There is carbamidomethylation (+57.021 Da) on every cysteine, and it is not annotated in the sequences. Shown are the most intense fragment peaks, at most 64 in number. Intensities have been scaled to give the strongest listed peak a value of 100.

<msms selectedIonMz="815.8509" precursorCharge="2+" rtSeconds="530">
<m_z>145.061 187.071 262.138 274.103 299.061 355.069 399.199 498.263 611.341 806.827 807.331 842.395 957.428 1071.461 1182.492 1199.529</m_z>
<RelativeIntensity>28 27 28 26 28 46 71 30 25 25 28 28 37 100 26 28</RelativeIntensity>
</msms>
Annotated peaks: y2 +DK 262.138; y3 +H 399.199; y4 +V 498.263; y7 +TNE 842.395; y8 +D 957.428; y9 +N 1071.461; y10 +Q 1199.529; b2 +SG 145.061; b3 +E 274.103; y10-NH3 1182.492; precursor-NH3 2+ 807.331; int(GE) 187.071
Plausible peptides:
1. SGESAQNDTNEVHDK (0.99)
Formula: C63H99N21O30
Monoisotopic mass: 1629.6867 Da
Bond coverage: 9 of 14
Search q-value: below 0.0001
Order taken from the database: S1-G2, S4-A5, T9-E11, D14-K15

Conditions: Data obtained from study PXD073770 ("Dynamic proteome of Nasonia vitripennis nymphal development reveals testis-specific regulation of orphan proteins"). The analysed material came from Nasonia vitripennis. Proteolysis: trypsin. For these measurements the instrument was Q Exactive HF.